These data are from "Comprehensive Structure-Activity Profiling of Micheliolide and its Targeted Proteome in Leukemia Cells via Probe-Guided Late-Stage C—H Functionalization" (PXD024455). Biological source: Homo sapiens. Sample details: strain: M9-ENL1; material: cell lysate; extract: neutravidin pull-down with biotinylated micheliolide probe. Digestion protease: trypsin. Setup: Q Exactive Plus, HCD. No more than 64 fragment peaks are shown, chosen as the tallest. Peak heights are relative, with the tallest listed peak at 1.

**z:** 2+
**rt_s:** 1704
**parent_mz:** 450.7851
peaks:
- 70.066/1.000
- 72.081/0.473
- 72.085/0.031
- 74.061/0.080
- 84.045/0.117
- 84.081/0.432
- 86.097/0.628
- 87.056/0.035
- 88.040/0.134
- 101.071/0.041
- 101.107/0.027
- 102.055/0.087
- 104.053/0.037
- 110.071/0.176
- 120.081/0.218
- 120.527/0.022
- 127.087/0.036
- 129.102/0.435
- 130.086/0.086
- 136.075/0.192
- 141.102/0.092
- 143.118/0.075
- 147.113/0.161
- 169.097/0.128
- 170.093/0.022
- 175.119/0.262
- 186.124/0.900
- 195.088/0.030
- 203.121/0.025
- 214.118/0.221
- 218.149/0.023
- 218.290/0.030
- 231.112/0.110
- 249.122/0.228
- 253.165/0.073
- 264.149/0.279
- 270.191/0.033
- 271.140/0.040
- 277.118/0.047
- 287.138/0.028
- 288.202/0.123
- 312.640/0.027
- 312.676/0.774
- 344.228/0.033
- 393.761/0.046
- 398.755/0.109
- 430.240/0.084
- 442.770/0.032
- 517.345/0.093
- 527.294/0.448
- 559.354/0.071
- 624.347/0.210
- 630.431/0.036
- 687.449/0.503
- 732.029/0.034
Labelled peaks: 147.11 y1 +K, 517.35 y4 +TLR, 630.43 y5 +L, 687.45 y6 +G, 344.23 y6^2, 393.76 y7^2 +V, 214.12 b2 +NV, 271.14 b3 +G, 129.10 y1-H2O, 130.09 y1-NH3, 87.06 a1, 186.12 a2, 72.08 imm. V, 74.06 imm. T, 84.08 imm. K-NH3, 86.10 imm. L/I, 101.11 imm. K
Candidate: NVGLTLRK [fairly high, 95%]
Mods: none; Chemical formula: C39H73N13O11; Precursor error: +0.4 ppm; Cleavages seen: 5 of 7; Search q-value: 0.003; Residues the ladder does not order: T5-R7